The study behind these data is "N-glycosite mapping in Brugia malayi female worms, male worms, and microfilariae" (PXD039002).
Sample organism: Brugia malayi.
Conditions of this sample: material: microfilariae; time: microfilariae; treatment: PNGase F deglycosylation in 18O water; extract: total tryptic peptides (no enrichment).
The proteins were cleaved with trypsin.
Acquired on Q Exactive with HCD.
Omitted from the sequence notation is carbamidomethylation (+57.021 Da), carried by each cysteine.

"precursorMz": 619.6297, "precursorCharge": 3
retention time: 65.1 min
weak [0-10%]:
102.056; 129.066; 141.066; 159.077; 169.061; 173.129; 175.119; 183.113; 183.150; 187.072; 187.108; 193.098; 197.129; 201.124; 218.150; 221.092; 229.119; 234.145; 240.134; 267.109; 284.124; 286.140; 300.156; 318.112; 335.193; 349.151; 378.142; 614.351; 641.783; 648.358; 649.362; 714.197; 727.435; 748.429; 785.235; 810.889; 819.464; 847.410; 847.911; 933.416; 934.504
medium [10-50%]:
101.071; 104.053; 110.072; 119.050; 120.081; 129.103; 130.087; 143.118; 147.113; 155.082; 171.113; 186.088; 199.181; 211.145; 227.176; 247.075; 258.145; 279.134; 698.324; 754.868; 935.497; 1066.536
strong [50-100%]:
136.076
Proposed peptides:
1) YGQLLDAYHEEYVEK (high)
Modifications: none
Error: +2.4 ppm
Intensity explained: 39%
Bond coverage: 6 of 14
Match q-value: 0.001
Organism: Brugia malayi
Neutral mass: 1855.867 Da
Interpreted peaks: y1 at 147.113, y10++ at 641.783, y11++ at 698.324, y12++ at 754.868, y14++ at 847.410, b2 at 221.092, b3 at 349.151, y1-H2O at 129.103, y1-NH3 at 130.087, y2-H2O at 258.145, a2 at 193.098, int LDA at 300.156, imm Q at 101.071, imm E at 102.056, imm H at 110.072, imm Y at 136.076, y14++ 13C at 847.911